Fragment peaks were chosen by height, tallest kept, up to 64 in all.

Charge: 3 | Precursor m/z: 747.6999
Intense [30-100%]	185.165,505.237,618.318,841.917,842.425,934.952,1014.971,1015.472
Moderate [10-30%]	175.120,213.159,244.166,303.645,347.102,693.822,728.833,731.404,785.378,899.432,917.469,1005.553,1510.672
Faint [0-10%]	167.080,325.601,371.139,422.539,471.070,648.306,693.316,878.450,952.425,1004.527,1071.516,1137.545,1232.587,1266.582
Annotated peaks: y_1 +R 175.120; y_5 505.237; y_6 +I 618.318; y_7 +I 731.404; y_9 +GE 917.469; y_11 +GY 1137.545; y_13^2 +PE(na) 693.316; y_14^2 +A 728.833; y_15^2 +L 785.378; y_16^2 +L 841.917; y_17^2 +D 899.432; y_18^2 +A 934.952; y_19^2 +C(cam) 1014.971; y_20^2 +L 1071.516; b_2 +VL 213.159; b_14 1510.672; y_8-18 842.425; a_2 185.165; internal C(cam)AD 347.102; y_13^2 isotope 693.822; y_19^2 isotope 1015.472
Candidate peptides: {"VLC(cam)ADLLAPEGYGEIIGGSER plus a sodium ion in place of a proton (+21.982 Da), site not determined": "90%"}
Taxon: Streptococcus mutans
Measured neutral mass: 2240.078 Da

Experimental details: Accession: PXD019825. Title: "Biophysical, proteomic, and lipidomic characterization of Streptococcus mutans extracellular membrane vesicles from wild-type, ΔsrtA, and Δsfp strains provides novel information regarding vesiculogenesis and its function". Taxon: Streptococcus mutans serotype C. The sample: material: cytoplasmic membrane; medium: Terleckyj defined medium; genotype: sfp deletion. The proteins underwent trypsin digestion. The experiment used Q Exactive HF as its mass spectrometer.